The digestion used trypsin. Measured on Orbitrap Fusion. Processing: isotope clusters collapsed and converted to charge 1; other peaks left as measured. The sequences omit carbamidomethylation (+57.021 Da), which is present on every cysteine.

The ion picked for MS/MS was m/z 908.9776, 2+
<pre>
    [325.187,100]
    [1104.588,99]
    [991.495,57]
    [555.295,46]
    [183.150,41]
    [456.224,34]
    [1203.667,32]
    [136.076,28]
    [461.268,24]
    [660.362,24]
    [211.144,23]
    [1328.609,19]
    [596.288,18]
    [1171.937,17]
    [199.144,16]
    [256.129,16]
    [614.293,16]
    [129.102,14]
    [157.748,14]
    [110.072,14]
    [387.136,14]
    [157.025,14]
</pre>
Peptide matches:
- SAPLNMVITETGAATAAAK	very likely, 90%
Explained intensity: 80%
Bond coverage: 6 of 18
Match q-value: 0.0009
Precursor neutral mass: 1815.941 Da
Order taken from the database: S1-P3, L4-M6, T9-T11, G12-A14, T15-K19
Annotation: 129.102 is y1-H2O, 183.150 is PL-CO internal, 211.144 is PL internal, 256.129 is b3, 325.187 is PLN internal, 456.224 is PLNM internal, 461.268 is y5, 555.295 is PLNMV internal, 596.288 is b6-H2O, 614.293 is b6, 660.362 is y8, 991.495 is y11, 1104.588 is y12, 1203.667 is y13